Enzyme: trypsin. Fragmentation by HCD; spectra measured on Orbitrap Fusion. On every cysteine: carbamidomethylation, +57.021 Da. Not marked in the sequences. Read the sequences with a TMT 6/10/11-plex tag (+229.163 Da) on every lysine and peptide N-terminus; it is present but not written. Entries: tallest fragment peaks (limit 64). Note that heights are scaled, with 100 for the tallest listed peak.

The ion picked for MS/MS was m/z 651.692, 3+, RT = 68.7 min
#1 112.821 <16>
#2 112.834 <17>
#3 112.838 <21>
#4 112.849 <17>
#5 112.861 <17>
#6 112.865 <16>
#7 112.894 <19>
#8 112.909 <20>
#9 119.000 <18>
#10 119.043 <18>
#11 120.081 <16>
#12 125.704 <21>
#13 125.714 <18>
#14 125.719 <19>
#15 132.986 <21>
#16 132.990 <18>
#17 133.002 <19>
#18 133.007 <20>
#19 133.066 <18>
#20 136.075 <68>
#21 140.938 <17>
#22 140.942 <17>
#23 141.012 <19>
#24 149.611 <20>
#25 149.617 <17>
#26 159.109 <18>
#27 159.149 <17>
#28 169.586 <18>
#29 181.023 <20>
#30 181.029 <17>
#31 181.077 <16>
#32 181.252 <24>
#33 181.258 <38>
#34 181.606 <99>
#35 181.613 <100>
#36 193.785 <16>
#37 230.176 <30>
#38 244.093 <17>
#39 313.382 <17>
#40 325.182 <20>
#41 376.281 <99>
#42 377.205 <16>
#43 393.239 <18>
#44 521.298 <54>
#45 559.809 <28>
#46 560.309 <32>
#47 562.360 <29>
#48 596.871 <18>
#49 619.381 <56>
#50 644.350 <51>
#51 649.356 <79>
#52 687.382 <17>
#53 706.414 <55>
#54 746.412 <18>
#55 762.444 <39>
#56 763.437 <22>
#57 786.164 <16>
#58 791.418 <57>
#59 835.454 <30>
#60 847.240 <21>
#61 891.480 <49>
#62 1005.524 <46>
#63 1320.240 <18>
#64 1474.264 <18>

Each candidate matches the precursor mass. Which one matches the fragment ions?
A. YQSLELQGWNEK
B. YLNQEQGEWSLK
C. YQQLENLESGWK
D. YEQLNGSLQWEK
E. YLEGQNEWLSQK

It's C: YQQLENLESGWK. Matched b and y fragment ions: 3 for A, 3 for B, 11 for C, 2 for D and 2 for E.

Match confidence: 99%
Assignments:
ion	m/z
y1	376.281
b3	649.356
Y immonium	136.075
y3	619.381
y4	706.414
b2	521.298
y9-NH3++	644.350
b5	891.480
b6	1005.524
b4	762.444
y5	835.454
y2	562.360
b1	393.239